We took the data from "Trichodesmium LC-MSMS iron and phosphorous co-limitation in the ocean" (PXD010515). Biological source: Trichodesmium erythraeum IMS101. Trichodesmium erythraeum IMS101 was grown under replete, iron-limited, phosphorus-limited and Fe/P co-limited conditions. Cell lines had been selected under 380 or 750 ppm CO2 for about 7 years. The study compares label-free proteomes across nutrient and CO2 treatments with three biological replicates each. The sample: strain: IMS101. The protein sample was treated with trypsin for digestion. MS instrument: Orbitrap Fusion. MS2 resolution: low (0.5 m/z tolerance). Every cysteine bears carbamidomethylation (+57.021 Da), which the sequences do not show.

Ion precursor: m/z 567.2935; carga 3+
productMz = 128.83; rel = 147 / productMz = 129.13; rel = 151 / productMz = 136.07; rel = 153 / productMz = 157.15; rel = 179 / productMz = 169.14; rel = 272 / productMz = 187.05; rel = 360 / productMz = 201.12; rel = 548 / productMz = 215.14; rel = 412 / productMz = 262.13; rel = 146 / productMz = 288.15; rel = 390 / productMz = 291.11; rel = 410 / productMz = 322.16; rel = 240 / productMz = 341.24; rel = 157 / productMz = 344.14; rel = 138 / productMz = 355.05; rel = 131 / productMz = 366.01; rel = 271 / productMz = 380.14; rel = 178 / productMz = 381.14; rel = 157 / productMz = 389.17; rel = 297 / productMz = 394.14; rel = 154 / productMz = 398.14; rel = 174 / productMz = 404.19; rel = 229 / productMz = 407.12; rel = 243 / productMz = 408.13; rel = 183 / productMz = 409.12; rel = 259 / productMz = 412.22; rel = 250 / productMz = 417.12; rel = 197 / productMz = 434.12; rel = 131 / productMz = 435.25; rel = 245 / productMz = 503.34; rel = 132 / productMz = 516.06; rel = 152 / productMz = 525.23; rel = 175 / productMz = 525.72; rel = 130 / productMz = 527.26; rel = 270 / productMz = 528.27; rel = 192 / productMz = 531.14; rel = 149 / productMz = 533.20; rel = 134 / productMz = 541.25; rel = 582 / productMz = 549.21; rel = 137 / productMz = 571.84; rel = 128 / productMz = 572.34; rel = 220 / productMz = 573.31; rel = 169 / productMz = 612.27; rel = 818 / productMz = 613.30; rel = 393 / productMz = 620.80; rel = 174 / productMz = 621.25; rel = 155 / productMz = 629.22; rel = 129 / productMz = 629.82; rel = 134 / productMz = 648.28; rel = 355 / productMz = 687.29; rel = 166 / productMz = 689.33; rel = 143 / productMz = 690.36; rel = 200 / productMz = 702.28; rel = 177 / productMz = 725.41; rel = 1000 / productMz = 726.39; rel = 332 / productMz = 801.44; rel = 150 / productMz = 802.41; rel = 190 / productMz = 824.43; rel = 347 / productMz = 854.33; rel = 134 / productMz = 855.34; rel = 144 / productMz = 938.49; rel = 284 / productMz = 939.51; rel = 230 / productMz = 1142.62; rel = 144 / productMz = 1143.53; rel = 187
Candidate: VDLDN[+0.9840]GFNVLAHISGK
Assignment confidence: fair
Runners-up: VDLDNGFN[+0.9840]VLAHISGK (speculative)
Source protein: Translation initiation factor IF-1 (infA, Q110C7)
Location: 24-39
Measured neutral mass: 1698.859 Da
Annotated peaks under the best match: 187.05 -> a2; 215.14 -> b2; 291.11 -> y3; 404.19 -> y4; 541.25 -> y5; 571.84 -> y11^2; 612.27 -> y6; 613.30 -> y6 13C; 629.82 -> y12^2; 687.29 -> y13^2; 725.41 -> y7; 726.39 -> y7 13C; 824.43 -> y8; 938.49 -> y9; 1142.62 -> y11